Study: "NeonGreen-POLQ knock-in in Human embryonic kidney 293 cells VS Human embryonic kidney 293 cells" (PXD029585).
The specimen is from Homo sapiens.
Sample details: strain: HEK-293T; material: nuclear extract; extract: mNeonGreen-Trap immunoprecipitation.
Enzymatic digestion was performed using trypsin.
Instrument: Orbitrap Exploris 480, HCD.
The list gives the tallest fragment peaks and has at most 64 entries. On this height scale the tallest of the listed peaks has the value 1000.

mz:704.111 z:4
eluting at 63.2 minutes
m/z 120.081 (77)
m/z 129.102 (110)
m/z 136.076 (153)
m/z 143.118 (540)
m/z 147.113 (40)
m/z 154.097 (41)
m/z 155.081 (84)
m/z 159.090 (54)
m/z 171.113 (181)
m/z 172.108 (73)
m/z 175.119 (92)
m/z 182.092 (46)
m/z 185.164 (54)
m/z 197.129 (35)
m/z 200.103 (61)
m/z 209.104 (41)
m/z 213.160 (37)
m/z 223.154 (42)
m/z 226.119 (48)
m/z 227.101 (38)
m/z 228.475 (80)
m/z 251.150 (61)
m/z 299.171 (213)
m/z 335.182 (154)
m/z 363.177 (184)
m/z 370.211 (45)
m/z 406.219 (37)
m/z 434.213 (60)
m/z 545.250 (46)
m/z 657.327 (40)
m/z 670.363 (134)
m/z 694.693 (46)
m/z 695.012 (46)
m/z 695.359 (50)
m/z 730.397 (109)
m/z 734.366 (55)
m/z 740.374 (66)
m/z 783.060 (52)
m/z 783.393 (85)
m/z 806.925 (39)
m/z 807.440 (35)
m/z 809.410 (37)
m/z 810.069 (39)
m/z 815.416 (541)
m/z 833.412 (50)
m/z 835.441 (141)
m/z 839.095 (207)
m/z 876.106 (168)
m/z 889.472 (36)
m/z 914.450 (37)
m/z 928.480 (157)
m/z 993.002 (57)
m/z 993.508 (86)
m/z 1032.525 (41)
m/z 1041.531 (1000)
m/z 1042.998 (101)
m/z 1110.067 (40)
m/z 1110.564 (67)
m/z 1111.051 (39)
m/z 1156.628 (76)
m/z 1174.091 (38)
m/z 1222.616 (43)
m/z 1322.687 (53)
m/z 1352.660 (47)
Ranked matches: {"GLQAPGAHPEWGSSVPLRQDLWQQR": "99%"}
Molecular formula: C125H189N39O36 | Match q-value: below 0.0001 | Source protein: Isoform 2 of POZ-, AT hook-, and zinc finger-containing protein 1 (PATZ1, Q9HBE1-2) | Position in protein: 503-527 | Species: Homo sapiens | Precursor neutral mass: 2812.415 Da
Fragment assignments:
143.118: a2
155.081: internal PG
159.090: imm. W
171.113: b2
172.108: internal QA-CO
175.119: y1
197.129: internal VP
200.103: internal QA
209.104: internal AH
226.119: internal APG
227.101: internal PE
299.171: b3
363.177: internal PGAH
370.211: b4
406.219: b9-H2O++
670.363: y10++
694.693: y17+++
730.397: y5
740.374: y18+++
783.060: y20+++
783.393: y20+++ iso1
806.925: y13++
815.416: y21+++
835.441: y14++
839.095: y22+++
928.480: y15++
993.002: y16++
993.508: y16++ iso1
1032.525: y17-H2O++
1041.531: y17++
1110.067: y18++
1110.564: y18++ iso1
1174.091: y20++
1222.616: y21++
1322.687: y10-NH3